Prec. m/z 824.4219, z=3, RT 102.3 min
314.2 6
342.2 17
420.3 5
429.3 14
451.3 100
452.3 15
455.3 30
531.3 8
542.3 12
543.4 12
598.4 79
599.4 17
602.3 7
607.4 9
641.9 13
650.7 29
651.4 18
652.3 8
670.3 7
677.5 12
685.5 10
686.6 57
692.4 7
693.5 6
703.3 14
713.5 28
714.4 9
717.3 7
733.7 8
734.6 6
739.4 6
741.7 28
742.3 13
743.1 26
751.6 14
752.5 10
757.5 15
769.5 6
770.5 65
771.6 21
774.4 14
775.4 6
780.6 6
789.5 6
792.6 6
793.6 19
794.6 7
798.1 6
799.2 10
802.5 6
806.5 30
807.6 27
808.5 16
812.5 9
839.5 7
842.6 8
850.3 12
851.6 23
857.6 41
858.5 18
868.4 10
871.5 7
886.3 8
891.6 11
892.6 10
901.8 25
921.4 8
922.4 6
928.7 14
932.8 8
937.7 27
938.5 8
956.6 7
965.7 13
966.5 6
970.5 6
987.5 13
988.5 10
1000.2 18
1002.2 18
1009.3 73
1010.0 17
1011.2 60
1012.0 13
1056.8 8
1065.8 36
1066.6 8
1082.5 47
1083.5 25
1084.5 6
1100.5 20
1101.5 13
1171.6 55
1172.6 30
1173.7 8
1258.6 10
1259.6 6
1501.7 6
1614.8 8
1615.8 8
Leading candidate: (ac)-ADILSQSETLASQDLSGDFK(tmtpro), probability 0.99
Explained intensity: 70% | Cleavages seen: 16 of 19 | Source protein: Kanadaptin (SLC4A1AP, Q9BWU0) | Protein positions: 2-21 | Precursor neutral mass: 2470.244 Da
Fragment assignments: 314.2 -> a3, 342.2 -> b3, 429.3 -> y5 2+, 451.3 -> y1, 452.3 -> y1 M+1, 455.3 -> b4, 542.3 -> b5, 598.4 -> y2, 599.4 -> y2 M+1, 607.4 -> y8 2+, 670.3 -> b6, 677.5 -> y10-H2O 2+, 686.6 -> y10 2+, 713.5 -> y3, 714.4 -> y3 M+1, 739.4 -> b7-H2O, 743.1 -> y11 2+, 751.6 -> b14 2+, 757.5 -> b7, 770.5 -> y4, 771.6 -> y4 M+1, 793.6 -> y12 2+, 839.5 -> y5-H2O, 842.6 -> b16-H2O 2+, 851.6 -> b16 2+, 857.6 -> y5, 858.5 -> y5 M+1, 868.4 -> b8-H2O, 886.3 -> b8, 901.8 -> y14 2+, 937.7 -> b18 2+, 956.6 -> y15-H2O 2+, 965.7 -> y15 2+, 970.5 -> y6, 987.5 -> b9, 988.5 -> b9 M+1, 1002.2 -> b19-H2O 2+, 1009.3 -> y16 2+, 1011.2 -> b19 2+, 1065.8 -> y17 2+, 1082.5 -> b10-H2O, 1083.5 -> b10-H2O M+1, 1100.5 -> b10, 1101.5 -> b10 M+1, 1171.6 -> b11, 1172.6 -> b11 M+1, 1258.6 -> b12, 1259.6 -> b12 M+1, 1501.7 -> b14, 1614.8 -> b15, 1615.8 -> b15 M+1

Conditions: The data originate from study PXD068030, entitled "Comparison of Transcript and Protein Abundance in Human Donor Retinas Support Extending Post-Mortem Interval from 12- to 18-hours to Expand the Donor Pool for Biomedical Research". The sample material stems from Homo sapiens. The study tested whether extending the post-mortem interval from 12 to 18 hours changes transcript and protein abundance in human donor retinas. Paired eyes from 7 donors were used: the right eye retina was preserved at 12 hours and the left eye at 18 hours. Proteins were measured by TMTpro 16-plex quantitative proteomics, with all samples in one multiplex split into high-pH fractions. Experimental condition: material: retina (macular punch inferior to fovea); mixed in multiplex: post-mortem interval 12 h and 18 h, 7 donors; fraction: high pH fraction 20% acetonitrile. Digestion was done with trypsin. The spectra come from Orbitrap Eclipse, and fragmentation was by CID. Fragment masses are of low resolution, good to about 0.5 m/z.